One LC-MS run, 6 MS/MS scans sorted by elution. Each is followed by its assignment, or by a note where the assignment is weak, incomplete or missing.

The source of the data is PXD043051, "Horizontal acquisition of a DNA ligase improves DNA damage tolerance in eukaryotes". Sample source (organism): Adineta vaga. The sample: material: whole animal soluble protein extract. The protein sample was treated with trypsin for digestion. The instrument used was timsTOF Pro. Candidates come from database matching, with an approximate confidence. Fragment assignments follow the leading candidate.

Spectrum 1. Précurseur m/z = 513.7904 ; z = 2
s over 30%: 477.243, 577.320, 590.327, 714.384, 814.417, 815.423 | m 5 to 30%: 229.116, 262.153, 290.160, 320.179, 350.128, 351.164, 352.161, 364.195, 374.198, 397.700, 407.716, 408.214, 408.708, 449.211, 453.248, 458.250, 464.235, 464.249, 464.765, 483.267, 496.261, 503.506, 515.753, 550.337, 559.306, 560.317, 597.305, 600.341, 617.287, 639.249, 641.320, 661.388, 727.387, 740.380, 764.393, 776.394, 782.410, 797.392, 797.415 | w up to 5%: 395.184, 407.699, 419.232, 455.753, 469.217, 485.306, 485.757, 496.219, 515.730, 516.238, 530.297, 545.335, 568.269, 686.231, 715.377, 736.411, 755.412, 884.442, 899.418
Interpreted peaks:
477.243 y5
590.327 y6
727.387 y7
364.195 y7++
814.417 y8
407.716 y8++
550.337 b5
797.392 y8-NH3
Interpretation: LVSHLSGGTR
ID confidence: 0.80
Close rivals: something else (confidence 0.20)

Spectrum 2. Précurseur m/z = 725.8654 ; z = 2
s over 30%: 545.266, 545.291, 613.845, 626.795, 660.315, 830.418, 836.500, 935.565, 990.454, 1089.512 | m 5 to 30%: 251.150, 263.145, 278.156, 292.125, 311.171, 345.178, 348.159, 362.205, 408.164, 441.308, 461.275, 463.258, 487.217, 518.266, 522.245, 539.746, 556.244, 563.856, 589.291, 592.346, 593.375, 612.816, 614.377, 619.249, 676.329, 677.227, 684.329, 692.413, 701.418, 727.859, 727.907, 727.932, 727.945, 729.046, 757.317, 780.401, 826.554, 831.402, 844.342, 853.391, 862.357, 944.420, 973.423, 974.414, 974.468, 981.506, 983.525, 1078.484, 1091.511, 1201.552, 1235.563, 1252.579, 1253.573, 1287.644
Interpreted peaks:
545.291 y4
660.315 y5
830.418 y7
990.454 y8
1089.512 y9
545.266 y9++
1252.579 y10
626.795 y10++
676.329 y11++
362.205 b3
461.275 b4
522.245 b9++
973.423 y8-NH3
487.217 y8-NH3++
1235.563 y10-NH3
1253.573 y10 M+1
Interpretation: VVYVC[+57.0215]GLDHFNK
ID confidence: 0.98
Modified residues: carbamidomethylation on C5
Theoretical neutral mass: 1449.7075 Da

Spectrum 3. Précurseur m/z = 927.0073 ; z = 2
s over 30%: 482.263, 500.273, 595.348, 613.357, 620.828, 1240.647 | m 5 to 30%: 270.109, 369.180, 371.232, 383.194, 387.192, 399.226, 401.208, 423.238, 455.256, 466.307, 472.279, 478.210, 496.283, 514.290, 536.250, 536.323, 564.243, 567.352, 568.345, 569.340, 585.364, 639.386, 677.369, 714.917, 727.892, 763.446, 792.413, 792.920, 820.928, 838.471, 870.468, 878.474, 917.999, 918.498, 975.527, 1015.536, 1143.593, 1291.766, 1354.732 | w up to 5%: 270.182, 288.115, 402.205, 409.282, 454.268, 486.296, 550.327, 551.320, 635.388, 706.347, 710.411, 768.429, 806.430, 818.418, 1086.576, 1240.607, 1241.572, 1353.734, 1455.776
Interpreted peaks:
423.238 y3
536.323 y4
635.388 y5
763.446 y6
878.474 y7
1015.536 y8
1086.576 y9
1143.593 y10
1240.647 y11
620.828 y11++
1353.734 y12
677.369 y12++
727.892 y13++
792.413 y14++
820.928 y15++
870.468 y16++
270.182 b3
399.226 b4
500.273 b5
613.357 b6
710.411 b7
838.471 b9
975.527 b10
482.263 b5-H2O
595.348 b6-H2O
371.232 a4
472.279 a5
585.364 a6
917.999 parent-H2O++
918.498 parent-NH3++
401.208 GETI internal
478.210 PGAHD internal
792.920 y14++ M+1
1354.732 y12 M+1
Interpretation: IVGETIPGAHDQVIFTR
ID confidence: 0.99
Modified residues: none
Theoretical neutral mass: 1851.9843 Da

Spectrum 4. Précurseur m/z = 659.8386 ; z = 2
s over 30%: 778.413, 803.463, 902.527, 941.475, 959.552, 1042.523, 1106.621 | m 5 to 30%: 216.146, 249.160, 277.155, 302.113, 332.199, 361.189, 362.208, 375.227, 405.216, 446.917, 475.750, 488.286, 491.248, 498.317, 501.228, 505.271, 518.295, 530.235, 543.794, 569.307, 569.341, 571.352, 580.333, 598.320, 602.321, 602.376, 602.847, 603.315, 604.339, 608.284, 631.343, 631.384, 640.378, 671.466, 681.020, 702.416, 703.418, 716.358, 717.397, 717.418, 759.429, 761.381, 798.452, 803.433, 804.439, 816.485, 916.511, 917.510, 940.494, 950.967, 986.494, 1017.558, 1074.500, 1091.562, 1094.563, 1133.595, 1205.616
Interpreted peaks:
631.343 y5
778.413 y6
941.475 y7
1042.523 y8
277.155 b2
501.228 y4-NH3
761.381 y6-NH3
569.307 y9-H2O++
249.160 a2
Interpretation: YLTYFIDIDR
ID confidence: 0.90
Modified residues: none
Theoretical neutral mass: 1317.6605 Da

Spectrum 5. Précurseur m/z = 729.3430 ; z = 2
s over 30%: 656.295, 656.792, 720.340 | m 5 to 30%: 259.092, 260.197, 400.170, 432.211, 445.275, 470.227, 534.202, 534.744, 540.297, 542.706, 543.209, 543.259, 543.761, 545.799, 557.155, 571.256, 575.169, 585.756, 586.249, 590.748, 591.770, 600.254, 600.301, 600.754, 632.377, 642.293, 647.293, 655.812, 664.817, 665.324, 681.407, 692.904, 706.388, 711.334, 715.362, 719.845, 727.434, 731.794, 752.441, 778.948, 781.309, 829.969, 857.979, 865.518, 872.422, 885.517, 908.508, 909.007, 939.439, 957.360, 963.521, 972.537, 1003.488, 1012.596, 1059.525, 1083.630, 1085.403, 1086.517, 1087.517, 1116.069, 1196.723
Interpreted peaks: -
Interpretation: unidentified

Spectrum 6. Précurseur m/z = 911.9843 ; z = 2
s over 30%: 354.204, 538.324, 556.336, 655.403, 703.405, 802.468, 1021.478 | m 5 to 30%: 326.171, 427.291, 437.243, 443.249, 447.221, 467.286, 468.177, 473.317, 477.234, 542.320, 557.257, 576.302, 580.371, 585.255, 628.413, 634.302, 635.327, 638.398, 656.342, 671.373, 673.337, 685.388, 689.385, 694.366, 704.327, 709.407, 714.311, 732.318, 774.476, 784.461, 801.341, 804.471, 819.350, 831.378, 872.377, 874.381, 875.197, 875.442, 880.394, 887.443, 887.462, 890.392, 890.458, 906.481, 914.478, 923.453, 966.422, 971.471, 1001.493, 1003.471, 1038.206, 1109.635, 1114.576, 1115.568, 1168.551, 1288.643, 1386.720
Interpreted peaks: -
Interpretation: unknown